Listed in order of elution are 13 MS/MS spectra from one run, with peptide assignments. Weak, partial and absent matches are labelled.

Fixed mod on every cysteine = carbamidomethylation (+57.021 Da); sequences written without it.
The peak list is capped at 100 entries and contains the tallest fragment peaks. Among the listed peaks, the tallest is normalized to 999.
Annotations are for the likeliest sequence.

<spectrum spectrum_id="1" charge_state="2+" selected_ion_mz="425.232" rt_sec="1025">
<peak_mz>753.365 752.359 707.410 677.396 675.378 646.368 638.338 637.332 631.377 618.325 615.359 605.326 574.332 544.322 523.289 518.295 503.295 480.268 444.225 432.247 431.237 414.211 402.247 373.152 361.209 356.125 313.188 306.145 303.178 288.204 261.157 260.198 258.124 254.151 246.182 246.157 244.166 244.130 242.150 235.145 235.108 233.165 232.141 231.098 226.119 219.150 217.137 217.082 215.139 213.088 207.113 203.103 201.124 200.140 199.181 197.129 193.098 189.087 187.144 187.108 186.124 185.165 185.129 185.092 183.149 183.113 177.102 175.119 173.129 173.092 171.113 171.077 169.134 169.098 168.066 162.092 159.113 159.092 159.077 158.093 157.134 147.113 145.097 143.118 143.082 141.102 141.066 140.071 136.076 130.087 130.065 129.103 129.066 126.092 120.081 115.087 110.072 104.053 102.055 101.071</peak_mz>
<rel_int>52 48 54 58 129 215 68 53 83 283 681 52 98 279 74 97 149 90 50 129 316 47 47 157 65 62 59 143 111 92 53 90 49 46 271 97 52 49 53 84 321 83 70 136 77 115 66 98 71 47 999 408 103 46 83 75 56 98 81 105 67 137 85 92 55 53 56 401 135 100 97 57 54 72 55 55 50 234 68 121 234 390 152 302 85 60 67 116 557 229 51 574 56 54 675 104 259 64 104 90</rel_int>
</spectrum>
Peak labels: 101.071 = Imm-Q, 120.081 = Imm-F, 158.093 = y1-NH3, 175.119 = y1, 207.113 = a2, 232.141 = y2, 235.108 = b2, 303.178 = y3, 306.145 = b3, 313.188 = int. AIQ, 414.211 = y4-NH3, 431.237 = y4, 544.322 = y5, 615.359 = y6, 618.325 = b6
Leading candidate: SFAIQAGR
Confidence: 85%
Modified residues: none | Calculated monoisotopic mass: 848.4505 Da | Matched intensity: 33% | Bond coverage: 6 of 7
Apparently also in the isolation window: VFLGTDSAPHAR (3+, m/z 424.22): 246.157 = y2, 480.268 = y4, 518.295 = b5, 638.338 = y6, 753.365 = y7

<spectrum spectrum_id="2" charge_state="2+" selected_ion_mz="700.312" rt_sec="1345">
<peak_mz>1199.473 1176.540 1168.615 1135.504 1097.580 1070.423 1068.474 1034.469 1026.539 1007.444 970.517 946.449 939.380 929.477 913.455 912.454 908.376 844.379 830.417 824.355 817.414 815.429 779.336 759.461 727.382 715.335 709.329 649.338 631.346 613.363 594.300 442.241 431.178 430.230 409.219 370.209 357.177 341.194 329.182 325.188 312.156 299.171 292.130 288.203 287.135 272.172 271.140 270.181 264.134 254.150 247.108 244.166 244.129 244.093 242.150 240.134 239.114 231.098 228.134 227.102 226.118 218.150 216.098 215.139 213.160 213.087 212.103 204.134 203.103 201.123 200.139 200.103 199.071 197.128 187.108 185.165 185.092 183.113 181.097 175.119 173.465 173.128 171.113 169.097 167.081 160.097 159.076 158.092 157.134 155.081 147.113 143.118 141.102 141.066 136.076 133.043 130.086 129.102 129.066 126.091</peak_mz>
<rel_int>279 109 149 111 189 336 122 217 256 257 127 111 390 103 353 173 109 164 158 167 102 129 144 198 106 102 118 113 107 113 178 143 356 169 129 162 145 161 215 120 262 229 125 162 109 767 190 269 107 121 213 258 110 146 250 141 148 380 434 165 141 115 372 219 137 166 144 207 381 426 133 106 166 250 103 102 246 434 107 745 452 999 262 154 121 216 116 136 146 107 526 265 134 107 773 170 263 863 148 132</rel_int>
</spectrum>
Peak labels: none
Leading candidate: unidentified

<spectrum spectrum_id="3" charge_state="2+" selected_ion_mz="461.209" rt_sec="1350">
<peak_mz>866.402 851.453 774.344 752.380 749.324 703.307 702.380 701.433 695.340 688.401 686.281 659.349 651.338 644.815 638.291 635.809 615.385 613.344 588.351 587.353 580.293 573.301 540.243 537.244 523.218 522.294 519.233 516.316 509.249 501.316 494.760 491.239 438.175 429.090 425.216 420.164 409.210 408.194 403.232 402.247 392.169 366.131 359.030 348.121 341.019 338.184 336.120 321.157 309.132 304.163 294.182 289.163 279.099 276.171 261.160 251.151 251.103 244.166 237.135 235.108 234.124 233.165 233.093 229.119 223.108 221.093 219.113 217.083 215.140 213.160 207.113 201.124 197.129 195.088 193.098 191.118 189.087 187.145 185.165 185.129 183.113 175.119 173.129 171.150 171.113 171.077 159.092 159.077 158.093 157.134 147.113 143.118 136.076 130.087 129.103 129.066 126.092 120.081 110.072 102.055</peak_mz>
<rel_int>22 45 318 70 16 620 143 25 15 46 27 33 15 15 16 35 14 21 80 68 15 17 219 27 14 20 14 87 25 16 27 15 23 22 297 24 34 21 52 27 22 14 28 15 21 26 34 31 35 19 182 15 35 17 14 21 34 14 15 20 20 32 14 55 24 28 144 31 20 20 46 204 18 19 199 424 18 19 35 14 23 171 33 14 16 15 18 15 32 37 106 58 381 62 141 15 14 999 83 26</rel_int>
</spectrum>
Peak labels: 120.081 = Imm-F, 136.076 = Imm-Y, 158.093 = y1-NH3, 175.119 = y1, 191.118 = a2, 207.113 = int. AY-CO, 219.113 = b2, 223.108 = int. SY-CO, 233.093 = int. SY-H2O, 235.108 = int. AY, 251.103 = int. SY, 279.099 = int. YD, 321.157 = y2-NH3, 338.184 = y2, 348.121 = int. YDS-H2O, 366.131 = int. YDS, 408.194 = y3-NH3, 425.216 = y3, 523.218 = y4-NH3, 540.243 = y4, 686.281 = y5-NH3, 703.307 = y5, 774.344 = y6
Leading candidate: FAYDSYR
Confidence: 95%
Modified residues: none | Calculated monoisotopic mass: 920.4028 Da | Matched intensity: 57% | Bond coverage: 6 of 6

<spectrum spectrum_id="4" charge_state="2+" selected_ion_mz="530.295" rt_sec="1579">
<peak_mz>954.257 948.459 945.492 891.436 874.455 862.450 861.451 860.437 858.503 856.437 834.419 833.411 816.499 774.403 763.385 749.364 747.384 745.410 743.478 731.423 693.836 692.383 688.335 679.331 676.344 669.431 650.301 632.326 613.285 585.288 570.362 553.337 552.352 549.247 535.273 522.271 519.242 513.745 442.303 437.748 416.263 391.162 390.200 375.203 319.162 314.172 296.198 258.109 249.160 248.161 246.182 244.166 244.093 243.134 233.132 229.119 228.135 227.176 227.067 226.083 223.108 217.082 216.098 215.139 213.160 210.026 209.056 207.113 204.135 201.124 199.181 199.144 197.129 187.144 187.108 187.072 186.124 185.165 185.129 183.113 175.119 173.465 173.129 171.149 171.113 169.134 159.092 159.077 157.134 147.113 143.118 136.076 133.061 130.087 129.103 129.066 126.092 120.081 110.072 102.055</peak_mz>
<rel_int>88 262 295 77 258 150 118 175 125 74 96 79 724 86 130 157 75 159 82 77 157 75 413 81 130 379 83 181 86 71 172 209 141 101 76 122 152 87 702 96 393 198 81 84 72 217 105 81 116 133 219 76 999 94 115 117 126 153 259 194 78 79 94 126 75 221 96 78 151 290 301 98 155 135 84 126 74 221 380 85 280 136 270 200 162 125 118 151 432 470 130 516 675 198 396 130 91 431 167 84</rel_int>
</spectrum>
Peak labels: 120.081 = Imm-F, 129.103 = y1-H2O, 130.087 = y1-NH3, 147.113 = y1, 216.098 = a2, 226.083 = b2-H2O, 227.067 = b2-NH3, 244.093 = b2, 246.182 = y2, 296.198 = int. PVV, 375.203 = int. QFV, 391.162 = b3, 442.303 = y4, 553.337 = y5-NH3, 570.362 = y5, 669.431 = y6, 816.499 = y7
Leading candidate: DQFVQPVVK
Confidence: 95%
Modified residues: none | Calculated monoisotopic mass: 1058.5760 Da | Matched intensity: 31% | Bond coverage: 6 of 8

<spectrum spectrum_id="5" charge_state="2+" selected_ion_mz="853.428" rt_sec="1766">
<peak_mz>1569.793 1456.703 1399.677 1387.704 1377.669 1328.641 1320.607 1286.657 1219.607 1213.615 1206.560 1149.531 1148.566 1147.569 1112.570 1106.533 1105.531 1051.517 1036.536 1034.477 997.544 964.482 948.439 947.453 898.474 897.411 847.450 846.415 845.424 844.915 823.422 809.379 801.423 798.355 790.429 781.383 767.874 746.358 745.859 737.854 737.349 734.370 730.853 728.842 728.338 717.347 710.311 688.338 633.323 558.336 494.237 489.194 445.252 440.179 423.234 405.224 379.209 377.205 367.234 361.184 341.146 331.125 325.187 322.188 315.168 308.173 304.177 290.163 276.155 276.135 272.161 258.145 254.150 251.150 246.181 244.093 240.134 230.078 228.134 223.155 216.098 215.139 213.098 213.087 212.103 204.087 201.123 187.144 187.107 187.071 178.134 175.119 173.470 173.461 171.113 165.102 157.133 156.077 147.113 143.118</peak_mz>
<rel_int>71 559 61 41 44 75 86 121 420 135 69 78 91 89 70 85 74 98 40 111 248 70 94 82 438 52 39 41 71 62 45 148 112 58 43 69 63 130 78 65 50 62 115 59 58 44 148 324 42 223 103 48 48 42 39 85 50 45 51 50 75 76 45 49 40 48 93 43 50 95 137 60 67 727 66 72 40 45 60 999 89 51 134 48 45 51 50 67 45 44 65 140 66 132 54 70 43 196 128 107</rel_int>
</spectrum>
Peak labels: none
Leading candidate: none found
Several fragments fit a peptide of similar m/z: TNDSAPASYLPGGSTNR (2+, m/z 854.40): 175.119 = y1, 216.098 = b2, 331.125 = b3, 489.194 = b5, 688.338 = y7, 801.423 = y8, 964.482 = y9, 1051.517 = y10, 1219.607 = y12, 1377.669 = y14

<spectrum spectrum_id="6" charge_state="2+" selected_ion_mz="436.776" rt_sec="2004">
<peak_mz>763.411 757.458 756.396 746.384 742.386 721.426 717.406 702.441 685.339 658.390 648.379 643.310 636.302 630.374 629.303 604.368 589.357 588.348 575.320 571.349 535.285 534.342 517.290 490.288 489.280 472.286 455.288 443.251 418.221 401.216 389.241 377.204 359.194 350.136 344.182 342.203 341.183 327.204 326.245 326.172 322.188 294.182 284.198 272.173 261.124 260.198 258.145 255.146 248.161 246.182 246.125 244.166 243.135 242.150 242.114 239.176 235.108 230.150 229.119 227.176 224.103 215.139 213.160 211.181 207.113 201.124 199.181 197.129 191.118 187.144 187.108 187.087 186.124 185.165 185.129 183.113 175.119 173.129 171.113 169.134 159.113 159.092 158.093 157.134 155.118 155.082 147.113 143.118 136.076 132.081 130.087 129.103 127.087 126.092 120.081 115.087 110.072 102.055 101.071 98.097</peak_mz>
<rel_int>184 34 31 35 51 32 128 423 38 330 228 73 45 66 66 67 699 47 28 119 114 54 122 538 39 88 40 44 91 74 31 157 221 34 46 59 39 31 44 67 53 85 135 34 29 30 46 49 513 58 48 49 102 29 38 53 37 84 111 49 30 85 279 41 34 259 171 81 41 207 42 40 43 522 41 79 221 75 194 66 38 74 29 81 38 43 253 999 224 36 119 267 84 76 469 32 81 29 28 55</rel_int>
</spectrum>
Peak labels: 102.055 = Imm-E, 129.103 = y1-H2O, 130.087 = y1-NH3, 143.118 = a2, 147.113 = y1, 171.113 = b2, 230.150 = y2-H2O, 248.161 = y2, 284.198 = b3, 326.172 = int. LET-H2O, 326.245 = int. LIV, 342.203 = int. VLE, 344.182 = int. LET, 359.194 = y3-H2O, 377.204 = y3, 443.251 = int. VLET, 455.288 = int. IVLE, 490.288 = y4, 571.349 = y5-H2O, 589.357 = y5, 702.441 = y6
Leading candidate: GLIVLETK
Confidence: 90%
Modified residues: none | Calculated monoisotopic mass: 871.5379 Da | Matched intensity: 42% | Bond coverage: 6 of 7

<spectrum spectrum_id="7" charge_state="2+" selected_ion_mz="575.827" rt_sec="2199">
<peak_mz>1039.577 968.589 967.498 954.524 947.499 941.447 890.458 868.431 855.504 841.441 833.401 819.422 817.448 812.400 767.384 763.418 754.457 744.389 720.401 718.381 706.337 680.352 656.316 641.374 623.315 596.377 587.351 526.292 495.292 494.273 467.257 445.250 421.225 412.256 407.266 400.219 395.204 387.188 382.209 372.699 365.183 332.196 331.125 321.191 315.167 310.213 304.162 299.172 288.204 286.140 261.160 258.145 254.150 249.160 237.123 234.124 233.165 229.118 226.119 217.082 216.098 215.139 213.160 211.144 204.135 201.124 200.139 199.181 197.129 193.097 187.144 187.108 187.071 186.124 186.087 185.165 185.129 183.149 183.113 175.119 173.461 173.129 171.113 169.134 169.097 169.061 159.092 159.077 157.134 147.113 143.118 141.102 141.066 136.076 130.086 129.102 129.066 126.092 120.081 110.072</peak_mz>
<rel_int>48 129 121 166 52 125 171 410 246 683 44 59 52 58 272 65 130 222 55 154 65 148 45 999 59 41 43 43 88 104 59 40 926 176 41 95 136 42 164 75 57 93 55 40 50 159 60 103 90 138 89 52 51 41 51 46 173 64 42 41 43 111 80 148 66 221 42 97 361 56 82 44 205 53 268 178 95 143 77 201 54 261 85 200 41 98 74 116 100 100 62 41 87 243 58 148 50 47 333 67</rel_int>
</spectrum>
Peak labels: 169.134 = a2, 175.119 = y1, 197.129 = b2, 304.162 = y2, 310.213 = b3, 315.167 = y5-H2O²⁺, 372.699 = y6²⁺, 407.266 = b4, 421.225 = y7²⁺, 526.292 = y9²⁺, 744.389 = y6, 841.441 = y7, 954.524 = y8
Leading candidate: VPLPPLTEER
Confidence: 85%
Modified residues: none | Calculated monoisotopic mass: 1149.6394 Da | Matched intensity: 25% | Bond coverage: 6 of 9

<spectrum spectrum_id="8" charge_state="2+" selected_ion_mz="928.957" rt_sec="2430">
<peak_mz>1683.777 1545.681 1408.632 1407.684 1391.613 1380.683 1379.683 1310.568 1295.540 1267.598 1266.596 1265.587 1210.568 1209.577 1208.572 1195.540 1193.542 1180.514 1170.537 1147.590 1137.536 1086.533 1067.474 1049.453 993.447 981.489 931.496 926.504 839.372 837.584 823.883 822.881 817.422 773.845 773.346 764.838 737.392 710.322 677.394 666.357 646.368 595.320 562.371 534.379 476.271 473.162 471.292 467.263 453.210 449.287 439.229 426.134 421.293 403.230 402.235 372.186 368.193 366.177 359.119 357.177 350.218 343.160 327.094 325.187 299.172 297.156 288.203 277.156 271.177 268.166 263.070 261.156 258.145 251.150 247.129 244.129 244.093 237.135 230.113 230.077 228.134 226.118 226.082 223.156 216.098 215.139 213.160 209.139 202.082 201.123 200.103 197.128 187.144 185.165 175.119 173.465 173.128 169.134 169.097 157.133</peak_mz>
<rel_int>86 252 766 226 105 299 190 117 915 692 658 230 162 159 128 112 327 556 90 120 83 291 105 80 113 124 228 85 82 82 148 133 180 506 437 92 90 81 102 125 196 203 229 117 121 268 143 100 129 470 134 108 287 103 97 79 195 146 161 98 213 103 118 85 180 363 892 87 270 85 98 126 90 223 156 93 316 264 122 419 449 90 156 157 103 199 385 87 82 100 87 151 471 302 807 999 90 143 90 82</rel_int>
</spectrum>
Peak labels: none
Leading candidate: no peptide assigned

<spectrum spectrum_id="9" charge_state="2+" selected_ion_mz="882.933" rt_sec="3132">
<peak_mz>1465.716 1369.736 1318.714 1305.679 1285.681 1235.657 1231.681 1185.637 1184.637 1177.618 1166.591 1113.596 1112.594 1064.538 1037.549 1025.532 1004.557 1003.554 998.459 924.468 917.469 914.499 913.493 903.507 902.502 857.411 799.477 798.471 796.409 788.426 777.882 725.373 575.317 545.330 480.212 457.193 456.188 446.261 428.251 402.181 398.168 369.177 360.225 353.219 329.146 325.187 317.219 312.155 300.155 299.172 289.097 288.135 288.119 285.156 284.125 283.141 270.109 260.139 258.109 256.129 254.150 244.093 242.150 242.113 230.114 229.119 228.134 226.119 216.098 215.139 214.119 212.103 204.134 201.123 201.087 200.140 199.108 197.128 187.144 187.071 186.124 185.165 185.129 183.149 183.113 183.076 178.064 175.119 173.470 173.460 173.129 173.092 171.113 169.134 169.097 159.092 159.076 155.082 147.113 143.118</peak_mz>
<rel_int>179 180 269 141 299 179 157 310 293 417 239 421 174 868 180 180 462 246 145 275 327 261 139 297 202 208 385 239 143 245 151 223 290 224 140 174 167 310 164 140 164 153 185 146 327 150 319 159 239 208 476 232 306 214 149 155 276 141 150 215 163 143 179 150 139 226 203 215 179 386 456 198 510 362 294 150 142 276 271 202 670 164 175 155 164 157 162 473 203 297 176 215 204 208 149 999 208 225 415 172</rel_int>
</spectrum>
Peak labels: none
Leading candidate: unknown

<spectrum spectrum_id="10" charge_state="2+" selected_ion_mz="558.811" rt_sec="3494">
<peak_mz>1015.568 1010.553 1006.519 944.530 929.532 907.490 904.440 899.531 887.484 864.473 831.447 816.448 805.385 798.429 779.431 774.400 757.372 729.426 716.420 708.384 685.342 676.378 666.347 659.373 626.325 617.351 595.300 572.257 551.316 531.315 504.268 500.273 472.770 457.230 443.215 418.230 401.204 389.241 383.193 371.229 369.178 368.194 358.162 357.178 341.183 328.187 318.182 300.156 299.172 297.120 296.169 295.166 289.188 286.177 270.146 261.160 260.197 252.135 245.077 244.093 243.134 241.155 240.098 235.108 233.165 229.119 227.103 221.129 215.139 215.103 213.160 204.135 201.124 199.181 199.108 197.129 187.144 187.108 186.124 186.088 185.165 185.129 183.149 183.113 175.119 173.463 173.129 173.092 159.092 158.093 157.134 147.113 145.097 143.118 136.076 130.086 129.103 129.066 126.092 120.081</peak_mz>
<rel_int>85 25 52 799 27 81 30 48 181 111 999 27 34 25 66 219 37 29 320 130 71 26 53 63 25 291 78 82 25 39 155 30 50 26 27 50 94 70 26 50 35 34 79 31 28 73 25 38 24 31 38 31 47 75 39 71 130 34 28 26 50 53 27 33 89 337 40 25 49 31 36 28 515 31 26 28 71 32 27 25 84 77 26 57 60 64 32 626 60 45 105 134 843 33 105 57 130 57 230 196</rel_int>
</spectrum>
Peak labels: none
Leading candidate: no peptide assigned

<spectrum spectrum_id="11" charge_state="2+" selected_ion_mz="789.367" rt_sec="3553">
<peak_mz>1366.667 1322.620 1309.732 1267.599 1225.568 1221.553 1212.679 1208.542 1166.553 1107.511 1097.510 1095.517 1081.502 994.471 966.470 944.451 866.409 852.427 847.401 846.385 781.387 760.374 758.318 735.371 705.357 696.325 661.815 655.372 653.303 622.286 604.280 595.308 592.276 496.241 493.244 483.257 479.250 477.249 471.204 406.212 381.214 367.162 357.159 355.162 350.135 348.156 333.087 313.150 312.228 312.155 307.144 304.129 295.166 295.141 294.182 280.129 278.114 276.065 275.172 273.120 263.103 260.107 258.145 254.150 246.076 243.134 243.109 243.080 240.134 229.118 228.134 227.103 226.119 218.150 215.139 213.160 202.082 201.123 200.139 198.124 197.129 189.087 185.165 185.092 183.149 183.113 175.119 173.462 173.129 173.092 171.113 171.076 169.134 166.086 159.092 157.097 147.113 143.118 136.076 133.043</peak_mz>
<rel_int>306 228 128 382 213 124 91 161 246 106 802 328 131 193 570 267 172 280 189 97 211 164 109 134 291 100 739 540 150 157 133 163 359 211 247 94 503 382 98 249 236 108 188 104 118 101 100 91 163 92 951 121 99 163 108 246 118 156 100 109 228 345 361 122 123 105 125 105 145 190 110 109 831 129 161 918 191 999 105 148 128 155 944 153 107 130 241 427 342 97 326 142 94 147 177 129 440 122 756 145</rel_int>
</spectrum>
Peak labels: none
Leading candidate: none found
Several fragments fit a peptide of similar m/z: IVVTATQMLESMQK (2+, m/z 789.91): 147.113 = y1, 213.160 = b2, 275.172 = y2, 312.228 = b3, 406.212 = y3, 493.244 = y4, 622.286 = y5, 735.371 = y6, 866.409 = y7, 994.471 = y8, 1095.517 = y9, 1166.553 = y10, 1267.599 = y11, 1366.667 = y12

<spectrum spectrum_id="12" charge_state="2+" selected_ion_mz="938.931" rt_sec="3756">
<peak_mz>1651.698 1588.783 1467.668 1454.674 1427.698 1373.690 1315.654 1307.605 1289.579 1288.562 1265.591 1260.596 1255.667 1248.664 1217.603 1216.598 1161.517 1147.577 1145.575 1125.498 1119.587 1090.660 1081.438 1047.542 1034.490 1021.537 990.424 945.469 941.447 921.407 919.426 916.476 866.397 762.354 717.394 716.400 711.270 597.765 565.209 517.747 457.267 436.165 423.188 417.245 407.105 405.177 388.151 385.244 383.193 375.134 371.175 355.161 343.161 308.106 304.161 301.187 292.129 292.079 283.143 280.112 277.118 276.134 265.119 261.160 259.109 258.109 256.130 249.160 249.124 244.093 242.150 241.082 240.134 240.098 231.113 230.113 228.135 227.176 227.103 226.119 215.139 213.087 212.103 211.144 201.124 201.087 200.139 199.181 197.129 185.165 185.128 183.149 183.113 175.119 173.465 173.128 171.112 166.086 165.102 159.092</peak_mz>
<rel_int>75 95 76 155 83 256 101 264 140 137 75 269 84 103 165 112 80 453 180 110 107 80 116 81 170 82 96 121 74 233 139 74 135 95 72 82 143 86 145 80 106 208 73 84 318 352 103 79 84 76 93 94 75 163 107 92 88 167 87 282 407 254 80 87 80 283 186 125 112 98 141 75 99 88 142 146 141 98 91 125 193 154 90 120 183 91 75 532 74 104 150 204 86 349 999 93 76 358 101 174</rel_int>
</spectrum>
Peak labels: none
Leading candidate: unknown

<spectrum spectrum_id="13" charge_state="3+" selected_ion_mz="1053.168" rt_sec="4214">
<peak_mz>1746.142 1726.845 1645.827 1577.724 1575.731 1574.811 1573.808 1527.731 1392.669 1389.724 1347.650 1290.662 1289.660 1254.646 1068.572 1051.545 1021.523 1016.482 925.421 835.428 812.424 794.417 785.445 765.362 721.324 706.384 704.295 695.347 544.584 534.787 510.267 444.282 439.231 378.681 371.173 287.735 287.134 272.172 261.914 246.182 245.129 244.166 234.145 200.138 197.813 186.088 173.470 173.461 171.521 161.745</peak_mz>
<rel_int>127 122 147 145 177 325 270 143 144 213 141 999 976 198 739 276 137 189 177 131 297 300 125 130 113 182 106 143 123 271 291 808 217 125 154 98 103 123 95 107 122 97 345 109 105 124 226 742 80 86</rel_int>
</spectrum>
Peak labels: none
Leading candidate: no peptide assigned

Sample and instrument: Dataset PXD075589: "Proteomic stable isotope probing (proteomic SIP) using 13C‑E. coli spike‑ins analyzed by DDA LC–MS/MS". The sample: organism: mouse gut microbiome with Escherichia coli spike-in; material: feces peptides spiked with E. coli peptides; treatment: 13C-labeled E. coli peptide spike-in; dose: 2 atom% 13C. Protease: trypsin. Precursors were fragmented using HCD; instrument: Orbitrap Fusion.